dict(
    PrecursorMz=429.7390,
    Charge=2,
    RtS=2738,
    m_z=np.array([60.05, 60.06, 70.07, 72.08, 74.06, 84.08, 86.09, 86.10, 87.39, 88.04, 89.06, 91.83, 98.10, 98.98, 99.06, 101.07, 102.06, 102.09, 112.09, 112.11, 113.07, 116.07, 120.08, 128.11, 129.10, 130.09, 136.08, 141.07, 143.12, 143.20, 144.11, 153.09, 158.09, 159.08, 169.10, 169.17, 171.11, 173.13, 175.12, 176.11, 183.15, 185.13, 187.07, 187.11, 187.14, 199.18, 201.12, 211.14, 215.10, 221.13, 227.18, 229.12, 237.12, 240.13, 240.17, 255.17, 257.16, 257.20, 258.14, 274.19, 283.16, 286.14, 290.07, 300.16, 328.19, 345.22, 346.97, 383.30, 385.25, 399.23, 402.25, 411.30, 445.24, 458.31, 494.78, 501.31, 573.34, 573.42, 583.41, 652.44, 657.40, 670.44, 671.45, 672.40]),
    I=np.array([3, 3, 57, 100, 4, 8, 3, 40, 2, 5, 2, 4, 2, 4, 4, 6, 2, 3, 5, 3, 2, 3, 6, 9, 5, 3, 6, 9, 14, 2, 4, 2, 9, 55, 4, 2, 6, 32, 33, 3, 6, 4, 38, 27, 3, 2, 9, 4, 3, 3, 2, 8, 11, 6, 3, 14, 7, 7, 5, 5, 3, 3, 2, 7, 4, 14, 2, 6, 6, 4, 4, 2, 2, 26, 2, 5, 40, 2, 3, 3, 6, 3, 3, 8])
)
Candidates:
#1 DAVDLAVR	confident, 99%
Calculated monoisotopic mass: 857.4607 Da
Precursor error: +3.2 ppm
Intensity explained: 60%
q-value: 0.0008
Neutral mass: 857.463 Da
Fragment annotation:
72.08,imm. V
86.10,imm. L/I
88.04,a1
112.09,imm. R-NH3
143.12,int(AV-CO)
158.09,y1-NH3
159.08,a2
171.11,int(AV)
175.12,y1
185.13,int(LA)
187.07,b2
187.11,int(VD-CO)
201.12,int(DL-CO)
215.10,int(VD)
229.12,int(DL)
257.16,y2-NH3
258.14,a3
274.19,y2
286.14,b3
300.16,int(DLA)
345.22,y3
399.23,int(AVDL)
458.31,y4
573.34,y5
672.40,y6

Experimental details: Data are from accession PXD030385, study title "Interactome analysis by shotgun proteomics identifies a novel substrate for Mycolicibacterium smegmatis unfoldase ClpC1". The sample under study is from Mycolicibacterium smegmatis MC2 155. Experimental condition: strain: MC2155; treatment: anti-FLAG co-immunoprecipitation. The enzyme used for digestion was trypsin. Measured on Q Exactive.